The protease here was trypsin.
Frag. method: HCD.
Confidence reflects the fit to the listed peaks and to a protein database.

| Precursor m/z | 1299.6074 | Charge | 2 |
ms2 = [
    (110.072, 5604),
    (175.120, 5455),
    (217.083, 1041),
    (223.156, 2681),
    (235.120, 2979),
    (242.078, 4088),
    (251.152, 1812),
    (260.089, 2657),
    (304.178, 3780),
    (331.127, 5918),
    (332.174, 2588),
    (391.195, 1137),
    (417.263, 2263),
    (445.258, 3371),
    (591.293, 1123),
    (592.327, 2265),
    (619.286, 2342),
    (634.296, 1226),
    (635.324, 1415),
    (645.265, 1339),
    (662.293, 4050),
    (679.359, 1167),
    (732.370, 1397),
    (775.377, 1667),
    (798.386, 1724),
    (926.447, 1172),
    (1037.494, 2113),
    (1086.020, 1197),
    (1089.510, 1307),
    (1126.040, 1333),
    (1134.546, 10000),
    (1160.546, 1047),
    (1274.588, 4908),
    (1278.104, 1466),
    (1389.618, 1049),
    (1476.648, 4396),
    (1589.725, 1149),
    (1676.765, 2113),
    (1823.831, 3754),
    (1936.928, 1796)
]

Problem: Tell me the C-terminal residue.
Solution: Arginine (R)

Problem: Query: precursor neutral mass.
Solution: Taking the proton mass 1.00728 off the m/z and then multiplying by 2 gives 2597.200 Da.

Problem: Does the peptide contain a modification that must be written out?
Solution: Yes, namely carbamylation on the N-terminus.

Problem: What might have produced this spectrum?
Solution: (carb)-SEAPPHIFSISDNAYQYMLTDR
Assignment confidence: 99%

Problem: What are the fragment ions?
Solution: 110.072 is imm(H); 175.120 is y1+; 217.083 is TD internal; 223.156 is HI-CO internal; 235.120 is PH internal; 242.078 is b2-H2O+; 251.152 is HI internal; 260.089 is b2+; 331.127 is b3+; 332.174 is PPH internal; 391.195 is y3+; 445.258 is PPHI internal; 592.327 is PPHIF internal; 634.296 is a6+; 635.324 is y5+; 662.293 is b6+; 679.359 is PPHIFS internal; 775.377 is b7+; 798.386 is y6+; 926.447 is y7+; 1037.494 is y17++; 1086.020 is y18++; 1089.510 is y8+; 1126.040 is y19-NH3++; 1134.546 is y19++; 1160.546 is y9+; 1274.588 is y10+; 1389.618 is y11+; 1476.648 is y12+; 1589.725 is y13+; 1676.765 is y14+; 1823.831 is y15+; 1936.928 is y16+